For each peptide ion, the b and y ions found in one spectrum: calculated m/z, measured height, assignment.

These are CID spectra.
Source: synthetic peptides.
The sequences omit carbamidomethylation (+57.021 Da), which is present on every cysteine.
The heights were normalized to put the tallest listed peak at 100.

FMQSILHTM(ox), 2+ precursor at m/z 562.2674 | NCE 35
166.05 6 y1
259.13 1 y4++
267.10 14 y2
279.12 39 b2
359.18 4 y6++
404.16 45 y3
407.17 34 b3
423.21 64 y7++
429.22 2 b7++
479.74 17 b8++
488.73 37 y8++
494.21 11 b4
517.24 100 y4
607.29 22 b5
630.33 20 y5
717.36 82 y6
720.37 15 b6
845.42 93 y7
857.43 19 b7
958.48 16 b8
976.46 4 y8

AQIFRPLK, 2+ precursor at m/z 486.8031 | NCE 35
147.11 4 y1
200.10 53 b2
260.20 1 y2
313.19 14 b3
357.25 17 y3
387.26 26 y6++
413.75 21 b7++
451.28 19 y7++
460.26 6 b4
513.35 19 y4
616.36 18 b5
660.42 73 y5
773.50 100 y6
826.49 21 b7

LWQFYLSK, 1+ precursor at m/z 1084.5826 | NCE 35
347.23 10 y3
428.23 39 b3
510.29 66 y4
575.30 48 b4
657.36 85 y5
738.36 100 b5
785.42 72 y6
851.45 95 b6
938.48 47 b7
971.50 26 y7

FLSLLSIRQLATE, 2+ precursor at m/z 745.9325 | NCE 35
249.11 25 y2
261.16 4 b2
320.15 16 y3
348.19 4 b3
433.23 5 y4
459.26 1 y8++
461.28 5 b4
465.79 2 b8++
515.80 2 y9++
529.82 9 b9++
561.29 11 y5
572.34 13 y10++
574.36 14 b5
586.36 9 b10++
615.86 25 y11++
621.88 36 b11++
661.39 7 b6
672.41 69 b12++
717.39 37 y6
774.48 4 b7
830.47 16 y7
917.51 45 y8
930.58 23 b8
1030.59 17 y9
1058.64 18 b9
1143.67 5 y10
1171.72 80 b10
1230.71 13 y11
1242.76 100 b11
1343.79 3 y12

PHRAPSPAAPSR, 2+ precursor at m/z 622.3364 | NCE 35
175.12 2 y1
235.12 19 b2
262.15 4 y2
299.67 8 y6++
323.67 1 b6++
343.19 2 y7++
359.20 12 y3
391.22 30 b3
407.72 3 b8++
430.24 6 y4
443.24 6 b9++
462.26 14 b4
491.76 3 b10++
501.28 4 y5
505.28 34 y10++
559.31 1 b5
573.81 22 y11++
598.33 16 y6
646.34 4 b6
685.36 4 y7
743.39 2 b7
782.42 81 y8
814.43 10 b8
853.45 100 y9
885.47 48 b9
1009.55 7 y10
1069.55 7 b11

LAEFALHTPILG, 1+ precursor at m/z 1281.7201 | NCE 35
532.28 2 b5
637.37 6 y6
645.36 2 b6
750.45 2 y7
782.42 22 b7
821.49 3 y8
883.47 100 b8
968.56 4 y9
980.52 1 b9
1093.60 15 b10
1097.60 2 y10
1206.69 34 b11

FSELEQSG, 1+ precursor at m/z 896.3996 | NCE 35
291.13 6 y3
364.15 7 b3
420.17 9 y4
477.23 9 b4
533.26 9 y5
606.28 48 b5
662.30 10 y6
734.34 98 b6
821.37 100 b7

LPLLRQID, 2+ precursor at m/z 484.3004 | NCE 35
211.14 9 b2
324.23 6 b3
361.24 17 b6++
379.23 6 y6++
417.78 32 b7++
427.76 100 y7++
437.31 4 b4
531.29 11 y4
593.41 9 b5
644.37 13 y5
721.47 9 b6
757.46 23 y6
854.51 9 y7

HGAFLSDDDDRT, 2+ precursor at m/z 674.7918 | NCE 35
195.09 11 b2
266.12 22 b3
276.17 36 y2
368.64 3 y6++
391.19 92 y3
412.16 5 y7++
413.19 32 b4
422.19 2 b8++
468.70 3 y8++
479.70 2 b9++
506.22 33 y4
526.28 62 b5
537.21 5 b10++
542.23 5 y9++
577.75 3 y10++
606.26 24 y11++
613.31 17 b6
615.26 69 b11++
621.25 55 y5
728.34 33 b7
736.27 23 y6
823.31 98 y7
843.36 32 b8
936.39 70 y8
958.39 100 b9
1073.42 30 b10
1083.46 81 y9
1154.50 78 y10
1211.52 73 y11